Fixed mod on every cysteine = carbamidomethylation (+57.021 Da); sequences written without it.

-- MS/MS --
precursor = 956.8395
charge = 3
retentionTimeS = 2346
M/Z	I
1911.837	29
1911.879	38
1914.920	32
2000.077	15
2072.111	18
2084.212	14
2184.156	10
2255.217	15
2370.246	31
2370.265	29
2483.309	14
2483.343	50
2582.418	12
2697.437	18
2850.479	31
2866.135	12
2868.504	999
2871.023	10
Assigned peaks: 2000.077 [y(18)] | 2184.156 [y(20)] | 2255.217 [y(21)] | 2370.246 [y(22)] | 2483.343 [y(23)] | 2582.418 [y(24)] | 2697.437 [y(25)] | 2868.504 [precursor]
Interpretation: GNDVIDAIANTEKGANDKPKTDIVLEK (confidence 90%)
Precursor error: +3.1 ppm; Matched intensity: 83%; Neutral mass: 2867.497 Da

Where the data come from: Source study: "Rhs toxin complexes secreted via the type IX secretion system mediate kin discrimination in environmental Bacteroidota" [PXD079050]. Sample species: Chryseobacterium nematophagum. Experimental condition: material: culture supernatant (secreted proteins); time: overnight culture; extract: TCA precipitation. Enzyme: trypsin. Data were collected on timsTOF HT.